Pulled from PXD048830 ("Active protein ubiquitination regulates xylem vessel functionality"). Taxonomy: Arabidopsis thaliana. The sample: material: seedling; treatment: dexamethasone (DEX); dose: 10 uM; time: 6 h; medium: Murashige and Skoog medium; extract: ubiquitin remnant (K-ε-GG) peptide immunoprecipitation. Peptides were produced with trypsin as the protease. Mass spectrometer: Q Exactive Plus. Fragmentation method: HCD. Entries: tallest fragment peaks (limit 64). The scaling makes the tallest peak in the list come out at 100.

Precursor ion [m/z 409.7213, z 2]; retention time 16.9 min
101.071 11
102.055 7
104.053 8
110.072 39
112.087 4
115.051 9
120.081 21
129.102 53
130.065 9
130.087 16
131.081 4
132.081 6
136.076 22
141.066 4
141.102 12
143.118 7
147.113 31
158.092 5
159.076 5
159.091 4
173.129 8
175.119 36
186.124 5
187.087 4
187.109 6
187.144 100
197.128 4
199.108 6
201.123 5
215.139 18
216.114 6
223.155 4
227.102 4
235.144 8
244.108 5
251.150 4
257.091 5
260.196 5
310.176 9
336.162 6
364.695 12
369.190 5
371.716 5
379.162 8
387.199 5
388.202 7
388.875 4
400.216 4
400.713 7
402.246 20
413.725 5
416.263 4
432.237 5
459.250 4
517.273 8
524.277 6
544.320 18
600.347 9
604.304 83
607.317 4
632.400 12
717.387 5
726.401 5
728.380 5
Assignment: TLSDLNR
Estimated confidence: firm, 98%
PTMs: none
Elemental formula: C33H59N11O13
Calculated mass: 817.4294 Da
Mass error: -1.6 ppm
Bond coverage: 5 of 6
Measured neutral mass: 817.428 Da
Order not shown by the fragments: L5-N6
Peaks accounted for:
ion	m/z
y1	175.119
y3	402.246
y4	517.273
y5	604.304
y6	717.387
b2	215.139
y1-NH3	158.092
b2-H2O	197.128
a2	187.144
precursor-H2O++	400.713
immonium R-NH3	112.087